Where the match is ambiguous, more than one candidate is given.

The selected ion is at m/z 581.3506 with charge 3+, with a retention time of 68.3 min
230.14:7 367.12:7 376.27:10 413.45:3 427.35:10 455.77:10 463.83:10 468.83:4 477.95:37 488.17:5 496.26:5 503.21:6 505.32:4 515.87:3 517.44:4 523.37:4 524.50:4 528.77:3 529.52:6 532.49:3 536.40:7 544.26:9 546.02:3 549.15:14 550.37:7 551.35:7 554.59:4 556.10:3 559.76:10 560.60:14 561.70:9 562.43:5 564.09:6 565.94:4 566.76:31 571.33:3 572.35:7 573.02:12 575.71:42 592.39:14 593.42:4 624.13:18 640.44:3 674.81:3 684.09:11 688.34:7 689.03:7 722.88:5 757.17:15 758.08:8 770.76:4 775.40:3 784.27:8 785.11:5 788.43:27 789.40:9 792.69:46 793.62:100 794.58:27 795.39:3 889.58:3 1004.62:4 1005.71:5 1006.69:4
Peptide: (tmt)-HEK(tmt)TPVSEK(tmt) - 99%
Mods: a TMT 6/10/11-plex tag on the N-terminus, a TMT 6/10/11-plex tag on K3 and a TMT 6/10/11-plex tag on K9; Theoretical neutral mass: 1741.0343 Da; Precursor mass error: -2.5 ppm; Backbone bonds with an ion: 7 of 8; Neutral mass: 1741.030 Da; Termini: one end was not made by the enzyme
Annotated peaks:
477.95: b4^2+
566.76: b6-18^2+
788.43: y5
624.13: y7^2+
592.39: y3
684.09: b8^2+
376.27: y1
427.35: b3^2+
789.40: y5 isotope
367.12: b1
496.26: b2
505.32: y2
593.42: y3 isotope
889.58: y6

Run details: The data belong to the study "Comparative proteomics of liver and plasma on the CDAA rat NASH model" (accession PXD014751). Source species: Rattus norvegicus. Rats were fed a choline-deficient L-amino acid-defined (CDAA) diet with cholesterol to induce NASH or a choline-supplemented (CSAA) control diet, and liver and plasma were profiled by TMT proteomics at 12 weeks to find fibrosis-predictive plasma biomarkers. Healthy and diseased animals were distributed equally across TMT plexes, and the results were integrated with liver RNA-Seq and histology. Recorded for this sample: strain: Han Wistar (RjHan:WI); time: 12 weeks on diet; diet: CDAA and CSAA animals mixed in one TMT plex. Peptides were generated by digestion with trypsin. Which instrument and fragmentation? Orbitrap Fusion Lumos and CID. MS2 resolution: low (0.5 m/z tolerance).